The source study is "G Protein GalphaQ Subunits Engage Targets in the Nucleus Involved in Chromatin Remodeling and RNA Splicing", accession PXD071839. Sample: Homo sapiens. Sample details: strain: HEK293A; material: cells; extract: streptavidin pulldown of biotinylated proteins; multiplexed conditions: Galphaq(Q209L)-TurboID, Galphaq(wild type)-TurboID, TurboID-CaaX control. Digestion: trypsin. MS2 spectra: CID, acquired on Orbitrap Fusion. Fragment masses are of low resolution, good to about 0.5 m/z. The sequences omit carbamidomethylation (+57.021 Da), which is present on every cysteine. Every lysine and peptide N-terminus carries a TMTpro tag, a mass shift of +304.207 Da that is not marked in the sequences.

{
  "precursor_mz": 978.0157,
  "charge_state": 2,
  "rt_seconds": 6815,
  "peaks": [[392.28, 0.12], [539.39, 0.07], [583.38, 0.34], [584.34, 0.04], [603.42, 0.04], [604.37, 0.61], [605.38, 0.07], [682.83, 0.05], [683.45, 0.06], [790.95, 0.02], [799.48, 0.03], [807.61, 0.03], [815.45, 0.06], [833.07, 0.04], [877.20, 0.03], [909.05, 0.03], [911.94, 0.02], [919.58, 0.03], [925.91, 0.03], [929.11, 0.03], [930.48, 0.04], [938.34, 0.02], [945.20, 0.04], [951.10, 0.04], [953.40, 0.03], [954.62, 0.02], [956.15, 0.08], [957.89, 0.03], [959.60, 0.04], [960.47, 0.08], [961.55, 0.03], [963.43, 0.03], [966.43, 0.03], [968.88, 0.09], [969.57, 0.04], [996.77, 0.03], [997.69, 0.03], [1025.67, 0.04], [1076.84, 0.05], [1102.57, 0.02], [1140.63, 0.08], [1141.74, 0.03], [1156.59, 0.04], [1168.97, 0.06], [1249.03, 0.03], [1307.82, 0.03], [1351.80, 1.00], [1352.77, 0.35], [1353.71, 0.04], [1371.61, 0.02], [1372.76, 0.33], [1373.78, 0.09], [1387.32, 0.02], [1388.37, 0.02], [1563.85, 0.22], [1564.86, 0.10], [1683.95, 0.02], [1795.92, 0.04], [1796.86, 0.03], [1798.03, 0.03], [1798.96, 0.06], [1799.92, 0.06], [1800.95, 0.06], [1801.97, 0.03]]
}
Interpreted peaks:
  583.38 y5+
  799.48 y7+ +TD
  930.48 y8+ +M
  1140.63 y10+ +PI
  1351.80 y12+ +PN
  1563.85 y14+ +PD
  392.28 b1+ +S
  604.37 b3+ +PD
  815.45 b5+ +PN
  1156.59 b8+ +PIM
  1372.76 b10+ +TD
  1683.95 b13+ +TPI
  683.45 b4-H2O+
  997.69 a7+
  968.88 prec-H2O++
  584.34 y5+ iso1
  605.38 b3+ iso1
  1141.74 y10+ iso1
  1352.77 y12+ iso1
  1373.78 b10+ iso1
  1564.86 y14+ iso1
Proposed sequence: SPDPNPIMTDTPIPR (99%)
PTMs: only the fixed ones
Formula: C79[13C]7H140N20[15N]2O27S
Calculated mass: 1954.0155 Da
Share of listed intensity explained: 70%
Backbone bonds with an ion: 7 of 14
From protein: Neogenin (NEO1, Q92859)
Neutral mass: 1954.017 Da